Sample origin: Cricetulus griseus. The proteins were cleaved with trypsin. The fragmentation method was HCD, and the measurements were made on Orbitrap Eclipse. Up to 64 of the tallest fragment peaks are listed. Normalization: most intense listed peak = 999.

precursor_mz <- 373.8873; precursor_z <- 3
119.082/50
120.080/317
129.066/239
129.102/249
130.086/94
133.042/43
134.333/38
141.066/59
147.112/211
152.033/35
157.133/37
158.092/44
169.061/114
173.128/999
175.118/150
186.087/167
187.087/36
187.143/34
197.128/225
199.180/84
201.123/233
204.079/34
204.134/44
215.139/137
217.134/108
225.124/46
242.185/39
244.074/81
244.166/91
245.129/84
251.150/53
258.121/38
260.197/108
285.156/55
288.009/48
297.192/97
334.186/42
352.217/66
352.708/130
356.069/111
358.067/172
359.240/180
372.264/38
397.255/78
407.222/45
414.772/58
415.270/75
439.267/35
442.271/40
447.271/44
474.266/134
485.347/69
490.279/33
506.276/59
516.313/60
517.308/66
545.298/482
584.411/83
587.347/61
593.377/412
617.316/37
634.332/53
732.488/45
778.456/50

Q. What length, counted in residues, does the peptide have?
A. It contains 10 residues.

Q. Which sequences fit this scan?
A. ELVGQPVHLK
Probability correct: 0.99

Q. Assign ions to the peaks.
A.
y1-H2O 129.102
y1-NH3 130.086
y1 147.112
a2 215.139
b2-H2O 225.124
y2-H2O 242.185
y2 260.197
y5++ 297.192
y6-NH3++ 352.708
y3 397.255
y8++ 439.267
y5 593.377
y7 778.456

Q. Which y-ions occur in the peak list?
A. y1, y2, y3, y5, y7 and y8.

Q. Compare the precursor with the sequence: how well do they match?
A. The expected m/z is 373.8889, making the error -4.2 ppm.

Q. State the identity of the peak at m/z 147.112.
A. For m/z 147.112, the assignment is y1: the last residue (K), charge 1+.